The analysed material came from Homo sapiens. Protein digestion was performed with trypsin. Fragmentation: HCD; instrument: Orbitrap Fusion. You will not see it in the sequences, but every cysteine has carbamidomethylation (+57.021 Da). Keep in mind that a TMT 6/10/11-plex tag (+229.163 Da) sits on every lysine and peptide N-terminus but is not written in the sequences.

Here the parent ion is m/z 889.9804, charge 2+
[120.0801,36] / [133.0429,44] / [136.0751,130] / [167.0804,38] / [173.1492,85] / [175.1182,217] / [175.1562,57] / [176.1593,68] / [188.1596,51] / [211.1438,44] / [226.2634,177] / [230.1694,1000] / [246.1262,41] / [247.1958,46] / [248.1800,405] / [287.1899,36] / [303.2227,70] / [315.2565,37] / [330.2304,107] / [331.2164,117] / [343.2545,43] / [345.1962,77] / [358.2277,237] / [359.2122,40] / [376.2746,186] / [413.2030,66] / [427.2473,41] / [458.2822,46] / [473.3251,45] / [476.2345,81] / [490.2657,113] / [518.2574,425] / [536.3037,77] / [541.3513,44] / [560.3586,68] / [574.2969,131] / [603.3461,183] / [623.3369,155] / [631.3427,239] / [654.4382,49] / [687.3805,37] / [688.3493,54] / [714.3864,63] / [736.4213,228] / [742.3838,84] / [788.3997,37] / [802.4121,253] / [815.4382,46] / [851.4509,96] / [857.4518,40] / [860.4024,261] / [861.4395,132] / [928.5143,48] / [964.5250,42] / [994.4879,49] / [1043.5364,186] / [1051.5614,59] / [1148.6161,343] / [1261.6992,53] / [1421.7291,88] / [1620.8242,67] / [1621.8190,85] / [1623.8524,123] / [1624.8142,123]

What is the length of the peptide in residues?
Length: 11 residues.

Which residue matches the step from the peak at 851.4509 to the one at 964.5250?
Observed 113.0741, residue mass 113.0841, matched to leucine or isoleucine (L/I).

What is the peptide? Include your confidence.
  QCLPSLDLSCK - 99%

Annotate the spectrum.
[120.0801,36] unknown / [133.0429,44] imm C(cam) / [136.0751,130] unknown / [167.0804,38] unknown / [173.1492,85] unknown / [175.1182,217] unknown / [175.1562,57] unknown / [176.1593,68] unknown / [188.1596,51] unknown / [211.1438,44] unknown / [226.2634,177] unknown / [230.1694,1000] cleaved tag / [246.1262,41] unknown / [247.1958,46] unknown / [248.1800,405] unknown / [287.1899,36] unknown / [303.2227,70] unknown / [315.2565,37] unknown / [330.2304,107] a1 / [331.2164,117] unknown / [343.2545,43] unknown / [345.1962,77] unknown / [358.2277,237] b1 / [359.2122,40] unknown / [376.2746,186] y1 / [413.2030,66] int. PSLD / [427.2473,41] unknown / [458.2822,46] unknown / [473.3251,45] unknown / [476.2345,81] unknown / [490.2657,113] a2 / [518.2574,425] b2 / [536.3037,77] y2 / [541.3513,44] unknown / [560.3586,68] unknown / [574.2969,131] unknown / [603.3461,183] a3 / [623.3369,155] y3 / [631.3427,239] b3 / [654.4382,49] unknown / [687.3805,37] unknown / [688.3493,54] unknown / [714.3864,63] unknown / [736.4213,228] y4 / [742.3838,84] unknown / [788.3997,37] unknown / [802.4121,253] unknown / [815.4382,46] unknown / [851.4509,96] y5 / [857.4518,40] unknown / [860.4024,261] unknown / [861.4395,132] unknown / [928.5143,48] b6 / [964.5250,42] y6 / [994.4879,49] unknown / [1043.5364,186] b7 / [1051.5614,59] y7 / [1148.6161,343] y8 / [1261.6992,53] y9 / [1421.7291,88] y10 / [1620.8242,67] unknown / [1621.8190,85] unknown / [1623.8524,123] unknown / [1624.8142,123] unknown

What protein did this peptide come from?
DNA-dependent protein kinase catalytic subunit (PRKDC, P78527), residues 1498 to 1508.

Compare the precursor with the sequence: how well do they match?
With a calculated m/z of 889.9809, the error comes to -0.5 ppm.

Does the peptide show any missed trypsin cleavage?
No, none.